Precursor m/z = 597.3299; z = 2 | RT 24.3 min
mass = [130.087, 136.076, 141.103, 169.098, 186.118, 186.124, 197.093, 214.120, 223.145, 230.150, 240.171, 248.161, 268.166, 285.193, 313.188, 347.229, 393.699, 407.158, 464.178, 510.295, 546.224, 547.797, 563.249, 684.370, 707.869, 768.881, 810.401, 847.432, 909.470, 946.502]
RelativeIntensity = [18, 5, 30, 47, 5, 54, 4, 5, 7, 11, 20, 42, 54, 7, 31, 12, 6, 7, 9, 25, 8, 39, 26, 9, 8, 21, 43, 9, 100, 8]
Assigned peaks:
ion	m/z
y1-NH3	130.087
immonium Y	136.076
y2-H2O	230.150
y2	248.161
b2-NH3	268.166
b2	285.193
y3	347.229
internal-NEY	407.158
internal-GNEY	464.178
y4	510.295
y9^2	547.797
b6	684.370
y7	810.401
b7	847.432
y8	909.470
b8	946.502
Best match: VK[+57.0215]VGNEYVTK
Estimated confidence: 0.55
Other possibilities: [+57.0215]-VKVGNEYVTK (prob. 0.20)
Positional isomers that this scan does not fully resolve.
Precursor neutral mass: 1192.645 Da

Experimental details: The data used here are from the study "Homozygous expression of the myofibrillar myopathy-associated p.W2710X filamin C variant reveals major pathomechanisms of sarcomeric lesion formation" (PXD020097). Origin (species): Mus musculus. Conditions of this sample: material: soleus muscle fiber sarcoplasm, laser-microdissected; extract: tryptic digest. Cleaved with trypsin. Instrument for these spectra: Q Exactive.